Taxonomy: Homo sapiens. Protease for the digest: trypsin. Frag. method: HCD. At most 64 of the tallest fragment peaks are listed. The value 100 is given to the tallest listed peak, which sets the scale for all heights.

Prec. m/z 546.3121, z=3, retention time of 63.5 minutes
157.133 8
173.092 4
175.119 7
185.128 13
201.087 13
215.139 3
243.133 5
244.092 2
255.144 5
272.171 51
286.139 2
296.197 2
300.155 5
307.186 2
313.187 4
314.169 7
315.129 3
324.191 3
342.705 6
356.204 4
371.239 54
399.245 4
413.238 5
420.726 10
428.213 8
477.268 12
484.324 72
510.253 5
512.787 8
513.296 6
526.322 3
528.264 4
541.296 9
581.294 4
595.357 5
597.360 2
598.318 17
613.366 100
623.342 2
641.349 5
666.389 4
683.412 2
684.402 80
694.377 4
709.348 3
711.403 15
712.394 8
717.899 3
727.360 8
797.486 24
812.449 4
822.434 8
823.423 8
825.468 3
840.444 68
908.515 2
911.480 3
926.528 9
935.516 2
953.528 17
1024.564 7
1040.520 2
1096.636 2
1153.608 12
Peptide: IAQDLGLELAELVPR, probability 99%
Formula: C73H125N19O23
Error: -3.1 ppm
Intensity explained: 88%
What each peak is: 157.13 (a2); 173.09 (internal AE-CO); 175.12 (y1); 185.13 (b2); 201.09 (internal AE); 215.14 (internal LE-CO); 243.13 (internal LE); 244.09 (internal QD); 255.14 (y2-NH3); 272.17 (y2); 286.14 (internal DLG); 300.16 (internal GLE); 307.19 (y5^2+); 313.19 (b3); 314.17 (internal ELA); 315.13 (internal AQD); 342.71 (y6^2+); 371.24 (y3); 399.25 (y7^2+); 413.24 (internal LGLE); 428.21 (b4); 484.32 (y4); 541.30 (b5); 581.29 (b6-NH3); 595.36 (y5-H2O); 598.32 (b6); 613.37 (y5); 666.39 (y6-H2O); 683.41 (a7); 684.40 (y6); 694.38 (b7-NH3); 711.40 (b7); 717.90 (y13-H2O^2+); 797.49 (y7); 812.45 (a8); 822.43 (b8-H2O); 823.42 (b8-NH3); 840.44 (b8); 908.52 (y8-H2O); 926.53 (y8); 935.52 (b9-H2O); 953.53 (b9); 1024.56 (b10); 1096.64 (y10); 1153.61 (b11)